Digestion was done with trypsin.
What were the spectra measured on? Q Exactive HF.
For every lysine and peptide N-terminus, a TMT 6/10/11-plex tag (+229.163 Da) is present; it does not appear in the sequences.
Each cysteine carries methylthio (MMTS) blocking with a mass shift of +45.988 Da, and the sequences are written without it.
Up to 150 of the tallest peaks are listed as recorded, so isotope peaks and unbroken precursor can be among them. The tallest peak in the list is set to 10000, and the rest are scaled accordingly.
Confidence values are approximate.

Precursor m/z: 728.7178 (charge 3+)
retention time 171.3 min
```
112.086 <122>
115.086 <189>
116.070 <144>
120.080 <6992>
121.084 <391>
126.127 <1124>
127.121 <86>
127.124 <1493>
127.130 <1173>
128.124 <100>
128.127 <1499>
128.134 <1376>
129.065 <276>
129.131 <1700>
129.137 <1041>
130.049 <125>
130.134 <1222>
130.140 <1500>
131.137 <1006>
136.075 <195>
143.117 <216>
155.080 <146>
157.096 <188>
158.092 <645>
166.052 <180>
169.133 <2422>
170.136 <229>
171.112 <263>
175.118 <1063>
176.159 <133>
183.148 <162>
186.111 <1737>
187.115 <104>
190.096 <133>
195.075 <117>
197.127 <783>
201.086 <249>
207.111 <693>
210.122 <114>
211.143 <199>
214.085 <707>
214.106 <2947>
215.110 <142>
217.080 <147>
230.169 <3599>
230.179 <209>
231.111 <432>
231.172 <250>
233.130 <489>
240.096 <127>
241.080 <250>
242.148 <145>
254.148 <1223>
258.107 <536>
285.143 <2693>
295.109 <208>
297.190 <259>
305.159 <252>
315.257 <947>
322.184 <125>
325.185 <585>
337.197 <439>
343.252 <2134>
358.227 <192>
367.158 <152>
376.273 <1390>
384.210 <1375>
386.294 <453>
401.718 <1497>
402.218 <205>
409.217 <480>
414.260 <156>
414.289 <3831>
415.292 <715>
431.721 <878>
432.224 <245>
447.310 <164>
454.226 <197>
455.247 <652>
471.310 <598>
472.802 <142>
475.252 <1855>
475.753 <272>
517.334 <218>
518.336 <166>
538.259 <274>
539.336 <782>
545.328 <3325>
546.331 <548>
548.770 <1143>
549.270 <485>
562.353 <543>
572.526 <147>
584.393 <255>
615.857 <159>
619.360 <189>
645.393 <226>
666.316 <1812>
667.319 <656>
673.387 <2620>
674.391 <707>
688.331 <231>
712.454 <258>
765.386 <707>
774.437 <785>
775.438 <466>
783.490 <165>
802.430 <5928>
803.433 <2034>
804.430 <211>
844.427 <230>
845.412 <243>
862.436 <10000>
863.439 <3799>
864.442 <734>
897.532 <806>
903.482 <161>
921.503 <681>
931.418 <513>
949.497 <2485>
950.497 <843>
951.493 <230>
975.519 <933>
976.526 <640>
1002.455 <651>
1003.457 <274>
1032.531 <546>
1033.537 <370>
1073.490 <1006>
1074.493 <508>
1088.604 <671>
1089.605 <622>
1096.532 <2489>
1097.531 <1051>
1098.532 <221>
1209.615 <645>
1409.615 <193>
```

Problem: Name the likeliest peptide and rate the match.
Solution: LAMQEFM(ox)ILPVGAESFR (prob. 99%)

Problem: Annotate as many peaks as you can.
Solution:
112.086  immonium R-NH3
120.080  immonium F
121.084  immonium F 13C
126.127  reporter ion
127.121  reporter ion
127.124  reporter ion
127.130  reporter ion
128.124  reporter ion
128.127  reporter ion
128.134  reporter ion
129.065  internal GA
129.131  reporter ion
129.137  reporter ion
130.134  reporter ion
130.140  reporter ion
131.137  reporter ion
157.096  internal VG
158.092  y1-NH3
169.133  internal PV-CO
170.136  internal PV-CO 13C
175.118  y1
183.148  internal LP-CO
197.127  internal PV
201.086  internal AE
211.143  internal LP
217.080  internal ES
230.169  whole tag
231.172  whole tag 13C
240.096  internal QE-H2O
254.148  internal PVG
258.107  internal QE
295.109  internal FM(ox)
305.159  y2-NH3
315.257  a1
322.184  y2
325.185  internal PVGA
343.252  b1
386.294  a2
409.217  y3
414.289  b2
415.292  b2 13C
431.721  y8^2+
432.224  y8^2+ 13C
454.226  internal PVGAE
517.334  a3
538.259  y4
545.328  b3
546.331  b3 13C
645.393  a4
666.316  y6
667.319  y6 13C
673.387  b4
674.391  b4 13C
765.386  y7
774.437  a5
775.438  a5 13C
802.430  b5
803.433  b5 13C
804.430  b5 13C2
844.427  y8-H2O
845.412  y8-NH3
862.436  y8
863.439  y8 13C
864.442  y8 13C2
921.503  a6
949.497  b6
950.497  b6 13C
951.493  b6 13C2
975.519  y9
976.526  y9 13C
1032.531  b7-CH4SO
1033.537  b7-CH4SO 13C
1088.604  y10
1089.605  y10 13C
1096.532  b7
1097.531  b7 13C
1098.532  b7 13C2
1209.615  b8

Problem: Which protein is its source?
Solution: Gamma-enolase (Eno2, P17183, Mus musculus), residues 163 to 179; number of other genes with the same peptide: 1.

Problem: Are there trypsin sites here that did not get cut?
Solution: It has none.